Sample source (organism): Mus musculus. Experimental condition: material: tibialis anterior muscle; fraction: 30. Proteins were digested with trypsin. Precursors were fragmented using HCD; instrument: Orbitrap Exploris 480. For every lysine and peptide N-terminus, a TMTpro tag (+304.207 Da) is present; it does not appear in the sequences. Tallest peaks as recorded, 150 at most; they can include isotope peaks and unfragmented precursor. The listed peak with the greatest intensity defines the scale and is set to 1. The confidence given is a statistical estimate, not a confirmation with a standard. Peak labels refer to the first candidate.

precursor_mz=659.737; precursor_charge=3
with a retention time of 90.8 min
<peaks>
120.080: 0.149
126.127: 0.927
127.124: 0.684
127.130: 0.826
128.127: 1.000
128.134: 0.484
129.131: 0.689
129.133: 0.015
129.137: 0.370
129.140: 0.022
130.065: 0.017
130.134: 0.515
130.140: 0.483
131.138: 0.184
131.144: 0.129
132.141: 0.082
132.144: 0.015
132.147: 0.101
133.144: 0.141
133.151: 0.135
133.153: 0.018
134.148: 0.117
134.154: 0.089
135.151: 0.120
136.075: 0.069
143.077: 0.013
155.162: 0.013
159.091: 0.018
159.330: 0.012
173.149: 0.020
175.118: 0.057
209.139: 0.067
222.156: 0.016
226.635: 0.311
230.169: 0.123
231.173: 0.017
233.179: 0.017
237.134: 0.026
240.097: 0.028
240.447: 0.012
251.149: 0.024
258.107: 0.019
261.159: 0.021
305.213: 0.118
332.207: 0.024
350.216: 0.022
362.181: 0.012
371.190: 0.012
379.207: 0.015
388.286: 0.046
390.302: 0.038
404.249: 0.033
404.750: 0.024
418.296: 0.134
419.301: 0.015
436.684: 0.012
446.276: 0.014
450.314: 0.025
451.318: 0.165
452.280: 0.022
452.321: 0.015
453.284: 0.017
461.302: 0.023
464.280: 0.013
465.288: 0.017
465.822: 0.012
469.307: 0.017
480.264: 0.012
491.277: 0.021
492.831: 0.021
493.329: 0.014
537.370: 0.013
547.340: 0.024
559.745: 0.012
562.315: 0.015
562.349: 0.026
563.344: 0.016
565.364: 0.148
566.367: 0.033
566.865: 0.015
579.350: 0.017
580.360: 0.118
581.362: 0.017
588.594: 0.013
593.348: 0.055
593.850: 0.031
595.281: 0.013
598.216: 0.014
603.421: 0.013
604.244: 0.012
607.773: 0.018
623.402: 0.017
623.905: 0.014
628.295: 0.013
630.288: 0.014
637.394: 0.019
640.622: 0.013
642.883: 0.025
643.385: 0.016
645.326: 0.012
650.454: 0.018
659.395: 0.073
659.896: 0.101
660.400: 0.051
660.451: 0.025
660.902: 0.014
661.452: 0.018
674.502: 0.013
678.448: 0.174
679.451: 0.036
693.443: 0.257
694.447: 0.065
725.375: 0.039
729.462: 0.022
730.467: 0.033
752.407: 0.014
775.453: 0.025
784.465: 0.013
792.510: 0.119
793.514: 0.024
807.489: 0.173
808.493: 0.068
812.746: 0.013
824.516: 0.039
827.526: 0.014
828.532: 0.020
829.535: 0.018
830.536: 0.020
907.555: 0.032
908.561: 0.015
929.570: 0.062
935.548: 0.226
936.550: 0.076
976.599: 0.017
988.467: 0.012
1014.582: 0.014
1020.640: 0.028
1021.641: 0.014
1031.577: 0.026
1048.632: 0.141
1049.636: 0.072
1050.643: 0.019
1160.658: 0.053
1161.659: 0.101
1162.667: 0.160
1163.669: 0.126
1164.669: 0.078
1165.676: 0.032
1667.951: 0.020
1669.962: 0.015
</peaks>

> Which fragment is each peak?
| m/z | ion |
|---|---|
| 451.32 | y1 |
| 580.36 | y2 |
| 693.44 | y3 |
| 792.51 | y4 |
| 929.57 | y5 |
| 465.29 | y5(2+) |
| 418.30 | b1 |
| 565.36 | b2 |
| 678.45 | b3 |
| 807.49 | b4 |
| 935.55 | b5 |
| 1048.63 | b6 |
| 593.35 | b7(2+) |
| 642.88 | b8(2+) |
| 562.35 | y2-H2O |
| 390.30 | a1 |
| 537.37 | a2 |
| 650.45 | a3 |
| 907.56 | a5 |
| 1020.64 | a6 |
| 209.14 | HV-CO internal |
| 237.13 | HV internal |
| 240.10 | EQ-H2O internal |
| 251.15 | IH internal |
| 258.11 | EQ internal |
| 261.16 | FL internal |
| 350.22 | IHV internal |
| 371.19 | LEQ internal |
| 379.21 | QIH internal |
| 120.08 | F immonium |
| 305.21 | intact tag |
| 126.13 | reporter ion |
| 127.12 | reporter ion |
| 127.13 | reporter ion |
| 128.13 | reporter ion |
| 128.13 | reporter ion |
| 129.13 | reporter ion |
| 129.13 | reporter ion |
| 129.14 | reporter ion |
| 129.14 | reporter ion |
| 130.13 | reporter ion |
| 130.14 | reporter ion |
| 131.14 | reporter ion |
| 131.14 | reporter ion |
| 132.14 | reporter ion |
| 132.14 | reporter ion |
| 132.15 | reporter ion |
| 133.14 | reporter ion |
| 133.15 | reporter ion |
| 133.15 | reporter ion |
| 134.15 | reporter ion |
| 134.15 | reporter ion |
| 135.15 | reporter ion |
| 419.30 | b1 13C |
| 452.32 | y1 13C |
| 566.37 | b2 13C |
| 581.36 | y2 13C |
| 593.85 | b7(2+) 13C |
| 643.39 | b8(2+) 13C |
| 679.45 | b3 13C |
| 694.45 | y3 13C |
| 793.51 | y4 13C |
| 808.49 | b4 13C |
| 908.56 | a5 13C |
| 936.55 | b5 13C |
| 1021.64 | a6 13C |
| 1049.64 | b6 13C |
| 1050.64 | b6 13C2 |

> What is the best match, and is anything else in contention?
LFLEQIHVLEK [very strong, 99%]

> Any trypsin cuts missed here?
Missed sites: 0.

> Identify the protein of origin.
Major urinary protein 2 (Mup2, P11589), residues 58 to 68 (other genes whose proteins hold it: 2).

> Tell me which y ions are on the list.
y1, y2, y3, y4 and y5.

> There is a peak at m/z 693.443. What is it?
m/z 693.443 is labelled y3, which refers to the last 3 residues (LEK), charge 1+.